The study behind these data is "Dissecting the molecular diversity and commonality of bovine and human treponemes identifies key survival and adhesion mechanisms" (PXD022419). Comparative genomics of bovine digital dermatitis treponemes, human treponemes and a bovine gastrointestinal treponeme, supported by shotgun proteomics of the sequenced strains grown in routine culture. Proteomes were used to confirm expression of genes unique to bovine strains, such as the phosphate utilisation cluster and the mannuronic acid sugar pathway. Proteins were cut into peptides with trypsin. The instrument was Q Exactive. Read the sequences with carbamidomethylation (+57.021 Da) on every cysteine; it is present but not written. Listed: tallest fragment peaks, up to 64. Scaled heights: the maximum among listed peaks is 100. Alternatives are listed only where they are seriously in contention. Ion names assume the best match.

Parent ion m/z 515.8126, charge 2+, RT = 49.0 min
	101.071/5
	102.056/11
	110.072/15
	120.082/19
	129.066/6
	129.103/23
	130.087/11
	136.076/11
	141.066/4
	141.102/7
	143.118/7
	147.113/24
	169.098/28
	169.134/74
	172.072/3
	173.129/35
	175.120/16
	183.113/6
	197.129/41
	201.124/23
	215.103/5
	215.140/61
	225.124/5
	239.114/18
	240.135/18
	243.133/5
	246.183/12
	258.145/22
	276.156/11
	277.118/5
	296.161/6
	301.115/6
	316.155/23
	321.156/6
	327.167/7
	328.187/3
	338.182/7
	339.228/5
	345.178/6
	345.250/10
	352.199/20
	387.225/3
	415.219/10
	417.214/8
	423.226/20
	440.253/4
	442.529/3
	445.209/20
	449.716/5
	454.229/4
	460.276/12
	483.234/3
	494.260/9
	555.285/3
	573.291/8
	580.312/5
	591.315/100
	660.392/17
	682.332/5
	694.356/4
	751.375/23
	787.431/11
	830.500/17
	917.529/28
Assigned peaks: 147.113 = y1+ +K, 246.183 = y2+ +V, 345.250 = y3+ +V, 460.276 = y4+ +D, 660.392 = y6+ +SI, 830.500 = y8+ +GL, 917.529 = y9+ +S, 201.124 = b2+ +IS, 258.145 = b3+ +G, 129.103 = y1-H2O+, 130.087 = y1-NH3+, 183.113 = b2-H2O+, 240.135 = b3-H2O+, 440.253 = b5-H2O+, 173.129 = a2+, 328.187 = internal IDV, 345.178 = internal SGLS, 415.219 = internal SIDV
Proposed sequence: ISGLSIDVVK (99%)
Calculated mass: 1029.6070 Da
Precursor mass error: +3.5 ppm
Share of listed intensity explained: 30%
Bonds covered: 8 of 9
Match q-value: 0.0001
Protein: SMC-Scp complex subunit ScpB (scpB, A0A0B7GU06)
Observed mass: 1029.611 Da
Another precursor seems to contribute: THLMQAIGNEIYR, 3+, precursor 515.94. Ions: 175.120 = y1+, 239.114 = b2+, 338.182 = y2+, 352.199 = b3+, 580.312 = y4+, 682.332 = b6+, 694.356 = y5+, 751.375 = y6+